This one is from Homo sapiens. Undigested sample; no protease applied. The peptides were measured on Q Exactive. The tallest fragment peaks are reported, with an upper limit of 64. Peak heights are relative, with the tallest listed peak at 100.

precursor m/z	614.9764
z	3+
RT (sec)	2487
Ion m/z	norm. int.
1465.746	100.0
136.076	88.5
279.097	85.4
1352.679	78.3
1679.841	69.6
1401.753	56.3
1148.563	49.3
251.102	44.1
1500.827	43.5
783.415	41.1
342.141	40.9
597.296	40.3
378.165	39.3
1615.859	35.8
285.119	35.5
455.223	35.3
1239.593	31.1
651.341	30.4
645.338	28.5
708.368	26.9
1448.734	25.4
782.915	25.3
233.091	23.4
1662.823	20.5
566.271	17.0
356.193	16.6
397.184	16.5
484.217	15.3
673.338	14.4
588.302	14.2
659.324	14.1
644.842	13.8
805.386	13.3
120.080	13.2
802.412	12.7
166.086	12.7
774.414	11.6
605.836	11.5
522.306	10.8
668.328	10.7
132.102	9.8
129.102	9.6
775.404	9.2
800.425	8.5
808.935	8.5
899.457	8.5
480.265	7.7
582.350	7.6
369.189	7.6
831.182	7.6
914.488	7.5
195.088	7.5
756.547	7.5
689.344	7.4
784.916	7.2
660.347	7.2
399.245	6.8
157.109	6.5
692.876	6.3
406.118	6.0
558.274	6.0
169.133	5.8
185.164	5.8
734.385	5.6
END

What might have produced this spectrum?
{"YDVIIRM(ox)NNGPVLGHE": "secure, 99%"}

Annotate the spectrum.
Y immonium (136.076); internal-GH (195.088); a2 (251.102); b2 (279.097); y2 (285.119); y3 (342.141); b3 (378.165); y4 (455.223); y6 (651.341); y12-NH3++ (668.328); y7 (708.368); y14++ (782.915); y14++ 13C (783.415); y8-NH3 (805.386); y11 (1239.593); y12 (1352.679); y13-CH4SO (1401.753); y13-NH3 (1448.734); y13 (1465.746); y14-CH4SO (1500.827); y15-CH4SO (1615.859); y15-NH3 (1662.823); y15 (1679.841)

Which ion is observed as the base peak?
The annotation at m/z 1465.746 is y13, which stands for the last 13 residues (IIRMNNGPVLGHE), charge 1+.

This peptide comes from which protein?
Type 2 lactosamine alpha-2,3-sialyltransferase (ST3GAL6, Q9Y274), residues 139 to 154.